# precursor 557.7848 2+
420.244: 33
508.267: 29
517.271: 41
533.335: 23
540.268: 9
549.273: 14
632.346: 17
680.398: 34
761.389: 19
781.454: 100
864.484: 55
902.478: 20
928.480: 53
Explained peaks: y4 420.244, y5 +I 533.335, y6 +F 680.398, y7 +T 781.454, y8 +M(ox) 928.480, y8-CH4SO 864.484, parent-NH3^2 549.273
Peptide matches:
1. WM(ox)TFISSVK, probability 0.99
Molecular formula: C52H79N11O14S | Calculated mass: 1113.5529 Da | Precursor mass error: +2.0 ppm | Backbone bonds with an ion: 5 of 8 | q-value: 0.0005 | Order not fixed by the main ion series: S6-K9

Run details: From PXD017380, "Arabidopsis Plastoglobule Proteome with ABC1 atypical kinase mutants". The sample material stems from Arabidopsis thaliana. Recorded for this sample: strain: Col-0; time: 2.5 weeks growth; medium: soil, 16 hour photoperiod. The peptides result from digestion with trypsin. Instrument | Q Exactive.